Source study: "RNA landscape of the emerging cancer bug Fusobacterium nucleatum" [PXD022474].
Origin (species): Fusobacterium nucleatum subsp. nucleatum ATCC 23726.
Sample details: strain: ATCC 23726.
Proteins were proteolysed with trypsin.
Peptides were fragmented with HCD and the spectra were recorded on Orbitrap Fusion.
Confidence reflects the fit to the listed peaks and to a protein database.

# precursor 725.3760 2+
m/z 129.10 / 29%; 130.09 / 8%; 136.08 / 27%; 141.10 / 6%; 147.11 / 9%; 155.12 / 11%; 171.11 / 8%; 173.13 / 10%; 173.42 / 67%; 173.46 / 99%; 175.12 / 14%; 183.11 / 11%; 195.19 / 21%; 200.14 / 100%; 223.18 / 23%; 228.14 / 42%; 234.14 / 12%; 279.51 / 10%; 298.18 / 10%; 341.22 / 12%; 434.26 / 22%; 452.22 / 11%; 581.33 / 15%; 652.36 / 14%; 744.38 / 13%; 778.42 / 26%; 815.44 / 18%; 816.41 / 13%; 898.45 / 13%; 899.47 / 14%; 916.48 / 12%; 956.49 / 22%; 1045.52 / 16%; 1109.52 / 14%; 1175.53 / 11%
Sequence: NILFM(+15.99)YAFSLSK
Confidence: 0.99
Lower-ranked matches: -
Molecular formula: C69H104N14O18S | Bond coverage: 8 of 11 | Source protein: Aminotransferase (HMPREF0397_0747, D5RC12) | Residues: 248-259 | Protein's organism: Fusobacterium nucleatum
Explained peaks:
mz,ion
147.11,y1
234.14,y2
434.26,y4
581.33,y5
652.36,y6
815.44,y7
1109.52,y9
228.14,b2
341.22,b3
129.10,y1-H2O
130.09,y1-NH3
200.14,a2
136.08,imm. Y